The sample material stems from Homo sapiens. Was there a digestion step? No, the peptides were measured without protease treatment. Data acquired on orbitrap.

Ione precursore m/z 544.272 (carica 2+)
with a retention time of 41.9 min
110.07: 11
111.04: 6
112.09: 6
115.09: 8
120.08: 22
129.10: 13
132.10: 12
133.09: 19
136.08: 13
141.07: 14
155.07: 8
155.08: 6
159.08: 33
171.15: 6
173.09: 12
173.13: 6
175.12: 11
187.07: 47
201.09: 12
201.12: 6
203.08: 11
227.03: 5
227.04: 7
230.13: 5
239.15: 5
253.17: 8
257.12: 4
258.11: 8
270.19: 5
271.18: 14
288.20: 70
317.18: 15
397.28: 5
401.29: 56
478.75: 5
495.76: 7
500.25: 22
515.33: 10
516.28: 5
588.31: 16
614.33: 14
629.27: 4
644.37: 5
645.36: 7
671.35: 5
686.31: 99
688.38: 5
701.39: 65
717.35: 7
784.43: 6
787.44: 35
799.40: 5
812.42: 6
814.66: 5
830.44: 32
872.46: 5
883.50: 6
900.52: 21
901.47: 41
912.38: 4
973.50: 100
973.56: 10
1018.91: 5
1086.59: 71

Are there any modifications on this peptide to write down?
No modifications to list.

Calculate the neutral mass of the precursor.
Taking the proton mass 1.00728 off the m/z and then multiplying by 2 gives 1086.529 Da.

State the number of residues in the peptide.
Length: 10 residues.

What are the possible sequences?
GEAEGENLRL
Match confidence: 99%
Also possible: none

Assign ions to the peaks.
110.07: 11 ?
111.04: 6 ?
112.09: 6 R-NH3 immonium
115.09: 8 ?
120.08: 22 ?
129.10: 13 ?
132.10: 12 y1
133.09: 19 ?
136.08: 13 ?
141.07: 14 ?
155.07: 8 ?
155.08: 6 ?
159.08: 33 a2
171.15: 6 ?
173.09: 12 ?
173.13: 6 ?
175.12: 11 ?
187.07: 47 b2
201.09: 12 ?
201.12: 6 ?
203.08: 11 ?
227.03: 5 ?
227.04: 7 ?
230.13: 5 ?
239.15: 5 ?
253.17: 8 ?
257.12: 4 ?
258.11: 8 b3
270.19: 5 y2-H2O
271.18: 14 y2-NH3
288.20: 70 y2
317.18: 15 ?
397.28: 5 ?
401.29: 56 y3
478.75: 5 ?
495.76: 7 ?
500.25: 22 ?
515.33: 10 y4
516.28: 5 ?
588.31: 16 ?
614.33: 14 ?
629.27: 4 ?
644.37: 5 y5
645.36: 7 ?
671.35: 5 ?
686.31: 99 ?
688.38: 5 ?
701.39: 65 y6
717.35: 7 ?
784.43: 6 ?
787.44: 35 ?
799.40: 5 ?
812.42: 6 y7-H2O
814.66: 5 ?
830.44: 32 y7
872.46: 5 ?
883.50: 6 ?
900.52: 21 ?
901.47: 41 y8
912.38: 4 ?
973.50: 100 ?
973.56: 10 ?
1018.91: 5 ?
1086.59: 71 ?
Another precursor seems to contribute: GEVREDLRL, 2+, precursor 543.80. Ions: y5 645.36, b6 686.31, b7 799.40, y7 900.52